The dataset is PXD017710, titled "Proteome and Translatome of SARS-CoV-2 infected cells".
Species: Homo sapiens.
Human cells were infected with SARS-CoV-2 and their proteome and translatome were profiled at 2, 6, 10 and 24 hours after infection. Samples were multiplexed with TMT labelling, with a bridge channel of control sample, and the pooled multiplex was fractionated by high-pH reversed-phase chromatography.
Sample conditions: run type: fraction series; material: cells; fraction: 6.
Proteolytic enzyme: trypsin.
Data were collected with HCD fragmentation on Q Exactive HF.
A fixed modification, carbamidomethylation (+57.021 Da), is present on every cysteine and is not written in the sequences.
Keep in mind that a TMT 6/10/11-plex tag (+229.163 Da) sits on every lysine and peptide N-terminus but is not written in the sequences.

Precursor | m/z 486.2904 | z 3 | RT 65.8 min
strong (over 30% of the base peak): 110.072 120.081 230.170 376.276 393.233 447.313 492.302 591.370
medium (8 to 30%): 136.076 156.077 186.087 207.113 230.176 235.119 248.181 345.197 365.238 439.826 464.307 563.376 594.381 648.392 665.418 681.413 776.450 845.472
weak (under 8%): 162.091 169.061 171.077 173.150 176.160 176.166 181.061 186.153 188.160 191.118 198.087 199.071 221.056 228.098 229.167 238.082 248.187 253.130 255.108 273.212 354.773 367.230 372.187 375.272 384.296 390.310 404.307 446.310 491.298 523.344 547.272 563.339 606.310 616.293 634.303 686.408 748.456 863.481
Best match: YVVGQSFAK
Posterior probability: 99%
Mods: only the fixed ones
Error: +0.2 ppm
Cleavages seen: 8 of 8
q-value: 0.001
From protein: ATP-dependent clpX-like chaperone, mitochondrial (CLPX, O76031)
Taxon: Homo sapiens
Precursor neutral mass: 1455.849 Da
Interpreted peaks: 120.08 = immonium F, 136.08 = immonium Y, 186.09 = internal GQ, 230.17 = cleaved tag, 365.24 = a1, 372.19 = internal VGQS, 376.28 = y1, 393.23 = b1, 447.31 = y2, 464.31 = a2, 492.30 = b2, 563.38 = a3, 591.37 = b3, 594.38 = y3, 648.39 = b4, 681.41 = y4, 748.46 = a5, 776.45 = b5, 845.47 = b6-H2O, 863.48 = b6